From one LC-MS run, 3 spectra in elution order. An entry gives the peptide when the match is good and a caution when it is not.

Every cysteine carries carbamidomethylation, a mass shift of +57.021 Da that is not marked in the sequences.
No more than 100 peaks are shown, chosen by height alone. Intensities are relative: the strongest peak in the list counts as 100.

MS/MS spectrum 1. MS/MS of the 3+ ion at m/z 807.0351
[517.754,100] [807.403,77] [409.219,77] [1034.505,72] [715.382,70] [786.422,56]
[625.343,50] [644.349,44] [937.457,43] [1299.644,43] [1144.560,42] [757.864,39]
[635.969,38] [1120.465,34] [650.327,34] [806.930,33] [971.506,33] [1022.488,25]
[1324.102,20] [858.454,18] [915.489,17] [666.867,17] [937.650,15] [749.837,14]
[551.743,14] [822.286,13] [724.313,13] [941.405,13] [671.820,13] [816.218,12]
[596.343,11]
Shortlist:
* NLAPHHAS(+79.97)PDPPAPPASASDPHR [0.60]
* something else [0.40]
Explained peaks: 517.754 -> y10²⁺ | 650.327 -> y13²⁺ | 937.457 -> y9 | 1022.488 -> b10-H3PO4 | 1034.505 -> y10 | 1120.465 -> b10 | 1299.644 -> y13

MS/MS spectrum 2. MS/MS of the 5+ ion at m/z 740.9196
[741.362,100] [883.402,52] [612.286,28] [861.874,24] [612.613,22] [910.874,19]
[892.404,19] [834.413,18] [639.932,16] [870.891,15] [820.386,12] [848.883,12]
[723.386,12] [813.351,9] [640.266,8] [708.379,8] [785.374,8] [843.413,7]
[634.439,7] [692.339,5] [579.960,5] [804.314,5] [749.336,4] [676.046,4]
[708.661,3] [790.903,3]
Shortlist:
* KS(+79.97)SFNVSDVARPEAAGSPPEEGGCTEGT(+79.97)PAKDHR [0.10]
* KSS(+79.97)FNVSDVARPEAAGSPPEEGGCTEGT(+79.97)PAKDHR [0.10]
* KSSFNVS(+79.97)DVARPEAAGSPPEEGGCTEGT(+79.97)PAKDHR [0.10]
* KSSFNVSDVARPEAAGS(+79.97)PPEEGGCTEGT(+79.97)PAKDHR [0.05]
* something else [0.65]
The peaks do not settle the modification site.
Explained peaks (best match): 639.932 -> y17³⁺ | 640.266 -> y17³⁺ M+1 | 723.386 -> y6 | 749.336 -> b13²⁺ | 813.351 -> y15-H3PO4²⁺ | 820.386 -> b15²⁺ | 843.413 -> b17-H3PO4²⁺ | 848.883 -> b16²⁺ | 861.874 -> y16-H3PO4²⁺ | 883.402 -> b17-H2O²⁺ | 892.404 -> b17²⁺ | 910.874 -> y16²⁺

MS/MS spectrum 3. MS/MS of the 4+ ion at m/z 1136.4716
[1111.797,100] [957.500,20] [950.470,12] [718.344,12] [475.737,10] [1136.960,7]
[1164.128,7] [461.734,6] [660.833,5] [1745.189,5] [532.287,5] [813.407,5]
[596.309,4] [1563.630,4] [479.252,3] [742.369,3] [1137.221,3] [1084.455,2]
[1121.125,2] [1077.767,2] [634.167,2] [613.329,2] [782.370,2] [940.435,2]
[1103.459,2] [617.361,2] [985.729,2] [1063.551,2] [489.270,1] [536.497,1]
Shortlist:
* LLRDDEAHLQEDQGEEECFHDCSAS(+79.97)FEEEPGADKVENK [0.45]
* LLRDDEAHLQEDQGEEECFHDCS(+79.97)ASFEEEPGADKVENK [0.45]
The peaks do not settle the modification site.
Explained peaks (best match): 475.737 -> b8²⁺ | 479.252 -> y9²⁺ | 489.270 -> y4 | 596.309 -> b10²⁺ | 613.329 -> b5 | 617.361 -> y5 | 660.833 -> b11²⁺ | 718.344 -> b12²⁺ | 742.369 -> b6 | 782.370 -> b13²⁺ | 813.407 -> b7 | 950.470 -> b8 | 957.500 -> y9 | 1063.551 -> b9 | 1084.455 -> b18²⁺

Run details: The sample comes from Homo sapiens. Sample conditions: strain: MV4-11; material: acute myeloid leukaemia cell line cells; health: acute myeloid leukaemia; treatment: cytarabine; dose: 2 µM; time: 24 h; extract: phosphopeptide enrichment (TiO2). enzyme=trypsin. These spectra were measured on Q Exactive.